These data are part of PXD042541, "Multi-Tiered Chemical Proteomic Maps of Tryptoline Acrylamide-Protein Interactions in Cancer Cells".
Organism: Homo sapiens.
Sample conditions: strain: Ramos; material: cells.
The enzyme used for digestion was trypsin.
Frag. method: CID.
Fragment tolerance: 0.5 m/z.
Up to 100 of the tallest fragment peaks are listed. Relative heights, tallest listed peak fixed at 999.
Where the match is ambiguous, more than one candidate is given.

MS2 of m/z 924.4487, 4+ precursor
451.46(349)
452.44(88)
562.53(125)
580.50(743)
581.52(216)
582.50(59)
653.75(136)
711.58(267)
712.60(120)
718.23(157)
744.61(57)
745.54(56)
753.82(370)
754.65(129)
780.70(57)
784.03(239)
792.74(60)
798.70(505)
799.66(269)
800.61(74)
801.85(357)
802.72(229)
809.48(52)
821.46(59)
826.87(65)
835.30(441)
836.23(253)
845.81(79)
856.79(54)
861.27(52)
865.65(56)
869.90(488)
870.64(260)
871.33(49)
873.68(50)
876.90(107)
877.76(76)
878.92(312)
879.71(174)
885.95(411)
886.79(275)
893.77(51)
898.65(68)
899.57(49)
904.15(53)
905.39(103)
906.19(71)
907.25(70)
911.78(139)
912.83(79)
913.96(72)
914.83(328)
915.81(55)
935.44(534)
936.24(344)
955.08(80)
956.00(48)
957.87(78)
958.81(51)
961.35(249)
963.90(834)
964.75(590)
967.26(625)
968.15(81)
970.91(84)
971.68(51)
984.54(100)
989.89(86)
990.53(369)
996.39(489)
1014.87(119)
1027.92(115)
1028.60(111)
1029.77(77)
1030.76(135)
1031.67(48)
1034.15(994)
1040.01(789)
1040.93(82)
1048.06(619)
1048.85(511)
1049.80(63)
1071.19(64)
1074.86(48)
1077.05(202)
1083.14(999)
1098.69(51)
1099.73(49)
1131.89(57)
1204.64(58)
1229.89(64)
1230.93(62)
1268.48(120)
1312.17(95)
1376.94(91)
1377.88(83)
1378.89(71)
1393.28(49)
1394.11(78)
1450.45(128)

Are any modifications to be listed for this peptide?
Yes. What should be reported: a TMTpro tag on the N-terminus and a TMTpro tag on K28.

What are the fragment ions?
y1: 451.46
y2: 580.50
y3: 711.58
y4: 798.70
y5: 911.78
y6: 1074.86
y15 2+: 970.91
b5: 873.68
b9 2+: 653.75
b10 2+: 718.23
b11 2+: 753.82
b12 2+: 835.30
b15 2+: 963.90
y2-H2O: 562.53
y1 13C: 452.44
y2 13C: 581.52
y3 13C: 712.60
y4 13C: 799.66
y5 13C: 912.83

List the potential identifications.
[TMTpro]-NSMHVDMADEAYSIGPAPSQQSYLSMEK[TMTpro]
Estimated probability: 99%
Lower-ranked matches: none in contention